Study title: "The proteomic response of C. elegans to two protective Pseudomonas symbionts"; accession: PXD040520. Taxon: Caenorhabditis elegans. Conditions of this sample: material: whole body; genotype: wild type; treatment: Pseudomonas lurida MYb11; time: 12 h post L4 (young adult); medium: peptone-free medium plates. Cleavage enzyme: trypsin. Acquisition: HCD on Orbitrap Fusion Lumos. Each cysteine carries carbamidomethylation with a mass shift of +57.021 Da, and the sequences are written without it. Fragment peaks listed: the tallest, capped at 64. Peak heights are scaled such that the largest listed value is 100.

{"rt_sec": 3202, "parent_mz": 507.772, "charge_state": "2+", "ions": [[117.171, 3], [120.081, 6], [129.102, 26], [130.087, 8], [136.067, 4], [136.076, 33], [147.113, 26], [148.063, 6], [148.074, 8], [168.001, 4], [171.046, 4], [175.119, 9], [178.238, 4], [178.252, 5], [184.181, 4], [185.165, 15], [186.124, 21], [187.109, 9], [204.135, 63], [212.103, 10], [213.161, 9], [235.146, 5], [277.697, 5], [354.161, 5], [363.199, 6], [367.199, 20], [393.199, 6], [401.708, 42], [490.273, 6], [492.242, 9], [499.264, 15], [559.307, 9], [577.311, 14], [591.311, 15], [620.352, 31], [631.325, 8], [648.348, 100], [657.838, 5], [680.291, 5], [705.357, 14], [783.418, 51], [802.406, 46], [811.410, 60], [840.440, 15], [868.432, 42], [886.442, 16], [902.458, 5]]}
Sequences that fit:
  RVSFSAYGK - 99%
Calculated monoisotopic mass: 1013.5294 Da
Intensity explained: 67%
Cleavages seen: 5 of 8
Protein: Nicotinic receptor-associated protein 4 (nra-4, H2KYE0)
Residues: 876-884
Species: Caenorhabditis elegans
Measured neutral mass: 1013.529 Da
Interpreted peaks: 120.081 (imm. F), 129.102 (y1-H2O), 130.087 (y1-NH3), 136.076 (imm. Y), 147.113 (y1), 186.124 (y2-H2O), 187.109 (y2-NH3), 204.135 (y2), 367.199 (y3), 490.273 (b4), 499.264 (precursor-NH3++), 577.311 (b5), 620.352 (a6), 631.325 (b6-NH3), 648.348 (b6), 783.418 (a7), 811.410 (b7), 840.440 (a8), 868.432 (b8)
Looks chimeric with: IVPNVETSR [z=2] - 175.119 (y1), 213.161 (b2), 363.199 (y3), 492.242 (y4), 591.311 (y5), 705.357 (y6), 802.406 (y7)